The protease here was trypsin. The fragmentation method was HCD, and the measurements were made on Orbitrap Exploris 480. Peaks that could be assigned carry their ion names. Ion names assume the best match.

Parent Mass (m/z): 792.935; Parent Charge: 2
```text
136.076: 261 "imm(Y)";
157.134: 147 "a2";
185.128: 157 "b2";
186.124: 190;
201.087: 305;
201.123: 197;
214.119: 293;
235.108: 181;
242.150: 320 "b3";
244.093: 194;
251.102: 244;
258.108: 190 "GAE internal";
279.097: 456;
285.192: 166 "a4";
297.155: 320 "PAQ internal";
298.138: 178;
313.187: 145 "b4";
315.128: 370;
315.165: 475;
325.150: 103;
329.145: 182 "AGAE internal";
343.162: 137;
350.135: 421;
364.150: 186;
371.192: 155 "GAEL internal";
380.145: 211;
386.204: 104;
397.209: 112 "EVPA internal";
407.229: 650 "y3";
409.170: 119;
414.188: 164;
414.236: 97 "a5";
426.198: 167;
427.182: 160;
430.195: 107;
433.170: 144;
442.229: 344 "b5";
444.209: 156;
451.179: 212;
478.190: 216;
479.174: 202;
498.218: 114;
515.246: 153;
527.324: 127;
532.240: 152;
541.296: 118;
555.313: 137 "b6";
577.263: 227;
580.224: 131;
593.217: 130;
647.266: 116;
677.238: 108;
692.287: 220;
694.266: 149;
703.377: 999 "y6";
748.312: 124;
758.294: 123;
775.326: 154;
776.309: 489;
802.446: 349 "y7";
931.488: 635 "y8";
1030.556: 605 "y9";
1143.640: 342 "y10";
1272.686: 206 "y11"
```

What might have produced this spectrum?
LAGAELVEVPAQPYK
Chance of being right: 99%